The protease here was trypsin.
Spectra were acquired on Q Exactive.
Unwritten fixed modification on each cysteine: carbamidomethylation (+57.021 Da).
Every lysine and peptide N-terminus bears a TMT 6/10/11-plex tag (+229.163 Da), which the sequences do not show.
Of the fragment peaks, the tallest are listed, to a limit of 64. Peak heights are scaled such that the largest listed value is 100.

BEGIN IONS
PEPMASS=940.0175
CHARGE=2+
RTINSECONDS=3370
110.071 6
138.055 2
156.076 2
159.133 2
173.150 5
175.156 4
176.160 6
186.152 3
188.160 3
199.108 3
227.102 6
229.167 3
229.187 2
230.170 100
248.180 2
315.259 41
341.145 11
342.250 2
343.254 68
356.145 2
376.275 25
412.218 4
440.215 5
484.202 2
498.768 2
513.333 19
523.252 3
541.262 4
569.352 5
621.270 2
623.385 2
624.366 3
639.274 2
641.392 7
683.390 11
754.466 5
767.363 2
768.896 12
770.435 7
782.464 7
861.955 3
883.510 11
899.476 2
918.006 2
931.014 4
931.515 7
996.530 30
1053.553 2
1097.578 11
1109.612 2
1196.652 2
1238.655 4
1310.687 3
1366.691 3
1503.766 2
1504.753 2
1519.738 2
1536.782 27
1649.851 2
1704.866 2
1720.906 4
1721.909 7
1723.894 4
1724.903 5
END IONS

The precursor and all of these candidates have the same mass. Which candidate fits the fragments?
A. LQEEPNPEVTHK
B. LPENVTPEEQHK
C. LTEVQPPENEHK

It is B, LPENVTPEEQHK. Looking at matched b and y ions, we get 7 for A, 21 for B and 7 for C.

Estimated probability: 0.99
Assigned peaks: 376.275: y1, 513.333: y2, 641.392: y3, 770.435: y4, 899.476: y5, 996.530: y6, 498.768: y6 2+, 1097.578: y7, 1196.652: y8, 1310.687: y9, 1536.782: y11, 768.896: y11 2+, 343.254: b1, 569.352: b3, 683.390: b4, 782.464: b5, 883.510: b6, 1109.612: b8, 1238.655: b9, 1366.691: b10, 1503.766: b11, 623.385: y3-H2O, 624.366: y3-NH3, 315.259: a1, 754.466: a5, 931.014: precursor-H2O 2+, 931.515: precursor-NH3 2+, 199.108: internal-TP, 227.102: internal-PE, 341.145: internal-PEN, 356.145: internal-PEE, 412.218: internal-NVTP, 440.215: internal-PENV, 484.202: internal-PEEQ, 541.262: internal-PENVT, 110.071: Imm-H, 230.170: intact tag